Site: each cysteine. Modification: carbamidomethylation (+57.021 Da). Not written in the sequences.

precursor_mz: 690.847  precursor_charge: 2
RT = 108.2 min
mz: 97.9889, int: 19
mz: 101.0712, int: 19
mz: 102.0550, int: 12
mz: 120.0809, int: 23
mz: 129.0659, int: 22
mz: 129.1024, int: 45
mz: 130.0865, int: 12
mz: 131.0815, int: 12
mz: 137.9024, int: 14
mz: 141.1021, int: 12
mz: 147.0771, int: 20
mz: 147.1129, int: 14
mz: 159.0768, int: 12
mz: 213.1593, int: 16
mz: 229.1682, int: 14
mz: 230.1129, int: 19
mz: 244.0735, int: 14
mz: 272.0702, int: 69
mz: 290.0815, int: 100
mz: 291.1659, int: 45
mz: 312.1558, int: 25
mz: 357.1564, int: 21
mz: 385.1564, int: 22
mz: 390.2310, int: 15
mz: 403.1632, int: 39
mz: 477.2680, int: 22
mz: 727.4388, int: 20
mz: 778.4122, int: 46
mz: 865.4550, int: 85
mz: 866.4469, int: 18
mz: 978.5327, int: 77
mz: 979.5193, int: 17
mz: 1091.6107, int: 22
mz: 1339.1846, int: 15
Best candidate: ECIISGMLSVSGK, 99%
Modifications: only the fixed ones
Elemental formula: C57H101N15O20S2
Calculated monoisotopic mass: 1379.6789 Da
Cleavages seen: 8 of 12
Protein: Rab GDP dissociation inhibitor (gdi-1, Q2V4S2)
Order not fixed by the main ion series: E1-C2, G6-L8, S11-G12
Assignments: 102.0550 (a1), 129.1024 (y1-H2O), 130.0865 (y1-NH3), 147.1129 (y1), 272.0702 (b2-H2O), 290.0815 (b2), 291.1659 (y3), 385.1564 (b3-H2O), 390.2310 (y4), 403.1632 (b3), 477.2680 (y5), 778.4122 (y8), 865.4550 (y9), 978.5327 (y10), 1091.6107 (y11)

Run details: Sample: Caenorhabditis elegans. Experimental condition: material: whole animals, neuronal proteins labelled by TurboID; genotype: pan-neuronal pkc-1(A160E) gain of function; pan-neuronal TurboID; time: young adult; extract: streptavidin-enriched proteins, total peptides. Digestion of the proteins employed trypsin. How were the spectra acquired? On Q Exactive HF, using HCD.